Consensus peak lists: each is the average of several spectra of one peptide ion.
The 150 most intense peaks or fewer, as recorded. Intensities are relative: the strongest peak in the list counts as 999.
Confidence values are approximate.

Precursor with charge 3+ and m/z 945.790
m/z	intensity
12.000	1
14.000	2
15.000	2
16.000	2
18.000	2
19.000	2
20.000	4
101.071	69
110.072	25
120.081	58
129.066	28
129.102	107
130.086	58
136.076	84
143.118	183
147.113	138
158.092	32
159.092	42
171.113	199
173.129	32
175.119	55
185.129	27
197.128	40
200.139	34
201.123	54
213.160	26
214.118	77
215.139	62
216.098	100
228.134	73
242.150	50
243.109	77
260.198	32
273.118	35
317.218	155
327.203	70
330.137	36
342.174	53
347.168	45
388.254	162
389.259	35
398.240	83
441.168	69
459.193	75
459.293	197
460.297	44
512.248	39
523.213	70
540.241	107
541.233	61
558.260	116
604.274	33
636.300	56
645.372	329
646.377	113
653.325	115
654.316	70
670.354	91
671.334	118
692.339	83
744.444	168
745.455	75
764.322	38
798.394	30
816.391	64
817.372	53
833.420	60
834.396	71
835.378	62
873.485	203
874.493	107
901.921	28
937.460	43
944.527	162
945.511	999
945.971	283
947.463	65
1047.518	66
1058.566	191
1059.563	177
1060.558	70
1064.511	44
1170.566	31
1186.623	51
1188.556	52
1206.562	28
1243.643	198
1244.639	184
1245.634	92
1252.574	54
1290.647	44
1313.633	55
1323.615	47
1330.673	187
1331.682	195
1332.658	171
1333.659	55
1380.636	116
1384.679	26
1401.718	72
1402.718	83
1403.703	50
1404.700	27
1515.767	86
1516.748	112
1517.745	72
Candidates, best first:
* TNDQVIYGNNSLN(deam)ASGQNAEVWAAGLK	toss-up
* TNDQVIYGN(deam)NSLNASGQNAEVWAAGLK	long shot
* TNDQVIYGNN(deam)SLNASGQNAEVWAAGLK	long shot
These differ only in where the modification sits.
Fragment matches (first sequence): y6 = 645.372, y8 = 873.485, internal GL = 171.113, y12 = 1243.643, y5 = 459.293, y13 isotope = 1331.682, y10 = 1058.566, y13 = 1330.673, y12 isotope = 1244.639, internal GL-CO = 143.118, y10 isotope = 1059.563, y7 = 744.444, y4 = 388.254, y3 = 317.218, y1 = 147.113, b6 = 671.334, b5 = 558.260, b6-H2O = 653.325, y6 isotope = 646.377, y15 = 1516.748, b5-H2O = 540.241, y1-H2O = 129.102, y8 isotope = 874.493, b2 = 216.098, y12 2nd isotope = 1245.634, imm(Y) = 136.076, y14 isotope = 1402.718, internal QN = 243.109, y7 isotope = 745.455, internal QV = 228.134, y15 isotope = 1517.745, y14 = 1401.718, b7 = 834.396, b6-NH3 = 654.316, y10 2nd isotope = 1060.558, imm(Q) = 101.071, b4-H2O = 441.168, b7-H2O = 816.391, b5-NH3 = 541.233, y1-NH3 = 130.086, y13-NH3 = 1313.633, internal SL = 201.123, b7-NH3 = 817.372, y11 = 1186.623, y14 2nd isotope = 1403.703, internal AGL = 242.150, y5 isotope = 460.297, imm(W) = 159.092, internal SGQ = 273.118, y4 isotope = 389.259, internal QV-CO = 200.139, y2 = 260.198, internal SL-CO = 173.129, internal AG = 129.066, y14 3rd isotope = 1404.700, y14-NH3 = 1384.679, internal VI = 213.160

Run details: Sample: Escherichia coli. Acquired with HCD fragmentation.